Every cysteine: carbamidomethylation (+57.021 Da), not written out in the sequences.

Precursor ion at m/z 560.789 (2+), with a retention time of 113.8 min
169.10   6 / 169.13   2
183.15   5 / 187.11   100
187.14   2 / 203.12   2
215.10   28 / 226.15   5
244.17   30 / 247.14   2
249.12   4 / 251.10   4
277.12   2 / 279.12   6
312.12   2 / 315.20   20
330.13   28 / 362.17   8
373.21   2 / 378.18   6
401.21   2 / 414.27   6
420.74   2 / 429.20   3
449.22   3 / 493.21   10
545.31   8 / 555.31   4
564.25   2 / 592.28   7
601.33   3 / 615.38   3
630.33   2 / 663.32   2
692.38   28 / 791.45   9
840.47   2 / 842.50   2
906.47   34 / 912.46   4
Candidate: DVDVFMVAPK (0.99)
Chemical formula: C51H81N11O15S; Calculated monoisotopic mass: 1119.5634 Da; Matched intensity: 86%; Protein: Ketol-acid reductoisomerase (NADP(+)) (ilvC, O67289); Protein positions: 122-131; Observed mass: 1119.563 Da; Residues whose order the peaks leave open: D1-V2, P9-K10
Identified fragments:
169.10  AP internal
187.11  a2+
215.10  b2+
226.15  y2-H2O+
244.17  y2+
247.14  VF internal
279.12  FM internal
312.12  b3-H2O+
315.20  y3+
330.13  b3+
362.17  DVF internal
378.18  VFM internal
401.21  a4+
414.27  y4+
429.20  b4+
449.22  FMVA internal
493.21  DVFM internal
545.31  y5+
692.38  y6+
791.45  y7+
906.47  y8+

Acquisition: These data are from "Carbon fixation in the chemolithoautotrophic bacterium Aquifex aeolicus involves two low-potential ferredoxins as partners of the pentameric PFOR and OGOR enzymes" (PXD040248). Taxonomy: Aquifex aeolicus. Digestion: trypsin. Spectra were acquired by HCD fragmentation; the instrument was Q Exactive.